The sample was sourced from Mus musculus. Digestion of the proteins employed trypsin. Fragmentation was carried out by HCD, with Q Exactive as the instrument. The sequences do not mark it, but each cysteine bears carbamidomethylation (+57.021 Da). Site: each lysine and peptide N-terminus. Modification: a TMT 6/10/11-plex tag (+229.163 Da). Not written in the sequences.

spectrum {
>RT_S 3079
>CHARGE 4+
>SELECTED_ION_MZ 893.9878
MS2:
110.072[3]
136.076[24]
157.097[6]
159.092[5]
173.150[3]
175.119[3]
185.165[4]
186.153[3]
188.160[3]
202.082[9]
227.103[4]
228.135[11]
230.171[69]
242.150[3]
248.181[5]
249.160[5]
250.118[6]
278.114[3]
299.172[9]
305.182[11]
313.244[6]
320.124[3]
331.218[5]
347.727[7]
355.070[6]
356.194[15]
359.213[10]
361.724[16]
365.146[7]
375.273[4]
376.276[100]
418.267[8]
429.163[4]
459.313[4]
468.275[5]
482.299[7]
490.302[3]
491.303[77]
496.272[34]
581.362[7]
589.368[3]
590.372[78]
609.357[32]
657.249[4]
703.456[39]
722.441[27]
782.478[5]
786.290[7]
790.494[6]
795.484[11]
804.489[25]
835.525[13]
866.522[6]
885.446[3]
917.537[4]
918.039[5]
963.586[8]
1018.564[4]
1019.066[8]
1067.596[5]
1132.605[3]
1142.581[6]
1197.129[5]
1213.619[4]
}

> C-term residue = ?
It is lysine (K).

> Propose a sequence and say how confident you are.
EHIIIQWTKPESDGGNEISNYLVDK
Reliability: confident, 99%
Other possibilities: none

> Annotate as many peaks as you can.
110.07 is Imm-H | 136.08 is Imm-Y | 159.09 is Imm-W | 202.08 is int SN | 227.10 is int PE | 230.17 is tag ion | 242.15 is int IQ | 250.12 is int NY-CO | 278.11 is int NY | 305.18 is b3 2+ | 331.22 is a1 | 359.21 is b1 | 361.72 is b4 2+ | 365.15 is int SNY | 376.28 is y1 | 418.27 is b5 2+ | 429.16 is int PESD | 459.31 is int TK | 468.28 is a2 | 482.30 is b6 2+ | 491.30 is y2 | 496.27 is b2 | 581.36 is a3 | 590.37 is y3 | 609.36 is b3 | 703.46 is y4 | 722.44 is b4 | 795.48 is b9-H2O 2+ | 804.49 is b9 2+ | 835.53 is b5 | 866.52 is y5 | 917.54 is b11 2+ | 918.04 is b11 2+ 13C | 963.59 is b6 | 1018.56 is b13 2+ | 1019.07 is b13 2+ 13C | 1067.60 is y7 | 1132.61 is b16 2+ | 1197.13 is b17 2+